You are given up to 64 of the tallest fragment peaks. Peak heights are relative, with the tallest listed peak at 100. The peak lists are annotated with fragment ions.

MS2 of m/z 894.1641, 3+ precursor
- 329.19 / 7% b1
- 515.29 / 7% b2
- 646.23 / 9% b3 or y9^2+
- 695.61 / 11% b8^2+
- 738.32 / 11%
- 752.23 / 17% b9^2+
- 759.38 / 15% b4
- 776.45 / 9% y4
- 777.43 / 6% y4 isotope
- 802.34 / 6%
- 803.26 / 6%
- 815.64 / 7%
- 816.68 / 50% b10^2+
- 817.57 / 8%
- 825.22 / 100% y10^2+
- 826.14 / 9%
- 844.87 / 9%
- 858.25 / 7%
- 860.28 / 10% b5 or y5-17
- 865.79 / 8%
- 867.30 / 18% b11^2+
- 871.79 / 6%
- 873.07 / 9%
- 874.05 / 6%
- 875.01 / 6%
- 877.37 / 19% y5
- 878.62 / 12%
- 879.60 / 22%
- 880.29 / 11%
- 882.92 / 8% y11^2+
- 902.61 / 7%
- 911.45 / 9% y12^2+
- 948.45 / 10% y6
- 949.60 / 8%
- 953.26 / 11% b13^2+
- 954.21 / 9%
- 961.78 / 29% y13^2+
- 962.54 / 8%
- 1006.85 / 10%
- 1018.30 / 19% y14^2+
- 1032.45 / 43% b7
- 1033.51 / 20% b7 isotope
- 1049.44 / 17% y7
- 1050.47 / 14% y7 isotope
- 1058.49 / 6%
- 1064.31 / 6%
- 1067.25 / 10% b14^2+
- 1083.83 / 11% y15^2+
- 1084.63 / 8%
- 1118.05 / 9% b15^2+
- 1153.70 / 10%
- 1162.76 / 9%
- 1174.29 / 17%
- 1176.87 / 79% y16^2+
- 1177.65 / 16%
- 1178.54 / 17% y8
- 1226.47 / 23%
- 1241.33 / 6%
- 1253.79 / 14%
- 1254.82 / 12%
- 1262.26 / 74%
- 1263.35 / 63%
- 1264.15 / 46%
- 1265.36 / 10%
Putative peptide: (tmt)-VWMLTGDK(tmt)LETATC(nem)TAK(tmt)
How sure: 0.99
Modified residues: a TMT 6/10/11-plex tag on the N-terminus, a TMT 6/10/11-plex tag on K8, N-ethylmaleimide on C14 and a TMT 6/10/11-plex tag on K17; Molecular formula: C111[13C]12H201N24[15N]3O34S2; Matched intensity: 54%; Cleavages seen: 15 of 16; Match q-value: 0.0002; Organism: Mus musculus; Residues whose order the peaks leave open: A16-K17

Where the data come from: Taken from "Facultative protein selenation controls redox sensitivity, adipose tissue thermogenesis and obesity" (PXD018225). Taxonomy: Mus musculus. The study developed a mass spectrometric method to detect selenium incorporated into proteins in place of sulfur, focusing on thermogenic adipose tissue in mice. It examined facultative selenocysteine incorporation at cysteine sites such as UCP1 C253 and the effect of dietary selenium supplementation. The proteins underwent trypsin digestion. Instrument: LTQ Orbitrap Velos (fragmentation by CID). Expect fragment mass errors of up to 0.5 m/z.